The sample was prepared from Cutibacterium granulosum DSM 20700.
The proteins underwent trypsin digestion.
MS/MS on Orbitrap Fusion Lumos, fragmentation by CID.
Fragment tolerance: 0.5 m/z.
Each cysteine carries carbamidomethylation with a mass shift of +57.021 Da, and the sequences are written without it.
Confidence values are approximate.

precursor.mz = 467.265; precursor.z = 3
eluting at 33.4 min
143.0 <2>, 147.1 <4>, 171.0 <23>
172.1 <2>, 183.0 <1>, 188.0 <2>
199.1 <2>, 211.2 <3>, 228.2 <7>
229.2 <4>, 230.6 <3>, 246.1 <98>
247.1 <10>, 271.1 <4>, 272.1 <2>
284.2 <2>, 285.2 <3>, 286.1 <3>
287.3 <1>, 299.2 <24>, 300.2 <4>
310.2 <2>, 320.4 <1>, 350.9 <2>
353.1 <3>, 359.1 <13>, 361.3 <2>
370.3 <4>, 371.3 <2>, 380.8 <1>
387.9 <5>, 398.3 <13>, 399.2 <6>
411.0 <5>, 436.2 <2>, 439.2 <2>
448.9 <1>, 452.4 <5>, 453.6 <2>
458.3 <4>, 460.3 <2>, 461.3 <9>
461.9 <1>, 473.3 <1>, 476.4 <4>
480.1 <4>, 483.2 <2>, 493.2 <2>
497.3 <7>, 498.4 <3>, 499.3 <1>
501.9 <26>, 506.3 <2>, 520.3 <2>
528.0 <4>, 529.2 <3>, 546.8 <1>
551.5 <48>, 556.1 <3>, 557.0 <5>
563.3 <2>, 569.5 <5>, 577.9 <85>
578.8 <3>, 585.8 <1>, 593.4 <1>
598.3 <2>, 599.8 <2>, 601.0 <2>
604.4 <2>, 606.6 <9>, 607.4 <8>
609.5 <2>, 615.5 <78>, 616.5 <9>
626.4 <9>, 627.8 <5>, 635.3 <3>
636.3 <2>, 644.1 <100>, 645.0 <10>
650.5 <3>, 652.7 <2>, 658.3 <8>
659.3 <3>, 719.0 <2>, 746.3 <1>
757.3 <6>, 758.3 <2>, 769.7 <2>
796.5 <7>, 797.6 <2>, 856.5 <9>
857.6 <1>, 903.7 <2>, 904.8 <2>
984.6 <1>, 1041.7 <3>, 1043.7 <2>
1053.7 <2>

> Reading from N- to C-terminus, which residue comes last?
Lysine, i.e. K.

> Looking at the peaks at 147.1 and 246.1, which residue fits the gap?
The observed gap, 99.0, agrees with the residue mass of valine (V), 99.1.

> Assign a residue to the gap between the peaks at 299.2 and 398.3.
The residue mass of valine (V) is 99.1, which matches the gap of 99.1.

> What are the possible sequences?
1. LGQVVEGLKDDVK	0.99

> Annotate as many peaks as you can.
147.1 [y1], 246.1 [y2], 359.1 [y6++], 387.9 [y7++], 452.4 [y8++], 501.9 [y9++], 551.5 [y10++], 615.5 [y11++], 644.1 [y12++], 171.0 [b2], 299.2 [b3], 398.3 [b4], 497.3 [b5], 626.4 [b6], 796.5 [b8], 577.9 [b11++], 228.2 [y2-H2O], 458.3 [y4-H2O], 606.6 [y11-H2O++], 370.3 [a4], 461.3 [precursor-H2O+++], 797.6 [b8 13C]

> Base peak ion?
m/z 644.1 represents y12++, namely the last 12 residues (GQVVEGLKDDVK), charge 2+.

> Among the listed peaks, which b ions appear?
b2, b3, b4, b5, b6, b8 and b11.